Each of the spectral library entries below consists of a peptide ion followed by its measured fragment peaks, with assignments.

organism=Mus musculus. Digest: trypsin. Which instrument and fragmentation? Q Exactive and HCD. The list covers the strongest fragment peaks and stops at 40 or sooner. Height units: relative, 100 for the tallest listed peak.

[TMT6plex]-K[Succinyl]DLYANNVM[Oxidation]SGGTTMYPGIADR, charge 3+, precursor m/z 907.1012
136.076 / 73 "imm(Y)"
155.081 / 13 "internal PG"
158.092 / 7 "y1-NH3"
166.086 / 13
175.119 / 65 "y1"
184.072 / 7
186.087 / 6 "internal AN"
207.113 / 6 "internal YA-CO"
212.066 / 11
229.093 / 10 "internal NN"
230.170 / 18 "cleaved tag"
235.074 / 9 "internal M[Oxidation]S"
235.107 / 7 "internal YA"
268.165 / 7 "internal PGI"
283.103 / 11
290.145 / 9 "y2"
328.161 / 6 "internal NNV"
361.183 / 29 "y3"
376.275 / 6
425.231 / 10 "b4(2+)"
454.230 / 6 "internal PGIAD"
458.281 / 22 "b1"
517.279 / 10
531.289 / 11 "y5"
566.280 / 10 "b7-NH3(2+)"
573.308 / 79 "b2"
574.792 / 19 "b7(2+)"
624.328 / 9 "b8(2+)"
628.341 / 100 "y6"
658.394 / 6 "a3"
686.391 / 80 "b3"
791.404 / 22 "y7"
821.460 / 12 "a4"
849.455 / 45 "b4"
920.492 / 21 "b5"
922.434 / 11
1023.491 / 9 "y9"
1034.535 / 12 "b6"
1148.576 / 10 "b7"
1247.648 / 6 "b8"
Conf.: 90%

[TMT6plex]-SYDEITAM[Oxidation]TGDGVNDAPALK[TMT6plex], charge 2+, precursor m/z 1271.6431
138.055 / 4
169.097 / 4 "internal AP"
176.159 / 10
188.159 / 11
230.170 / 83 "cleaved tag"
248.182 / 4
255.938 / 3
289.207 / 4 "a1"
317.202 / 25 "b1"
376.276 / 75 "y1"
452.270 / 5 "a2"
480.266 / 12 "b2"
489.361 / 30 "y2"
497.294 / 4
499.326 / 3
523.309 / 3
560.398 / 11 "y3"
595.293 / 100 "b3"
656.445 / 4
657.449 / 91 "y4"
696.340 / 11 "a4"
724.336 / 50 "b4"
728.486 / 73 "y5"
809.424 / 9 "a5"
837.419 / 23 "b5"
894.437 / 8
920.457 / 12 "b6-H2O"
938.465 / 17 "b6"
957.557 / 9 "y7"
991.493 / 10 "b7-H2O"
1006.980 / 9
1009.505 / 12 "b7"
1033.978 / 4
1034.078 / 9
1113.644 / 13 "y9"
1251.619 / 3
1365.643 / 4 "b11-CH4SO"
1614.778 / 4
1996.028 / 3
2329.932 / 3
Conf.: 99%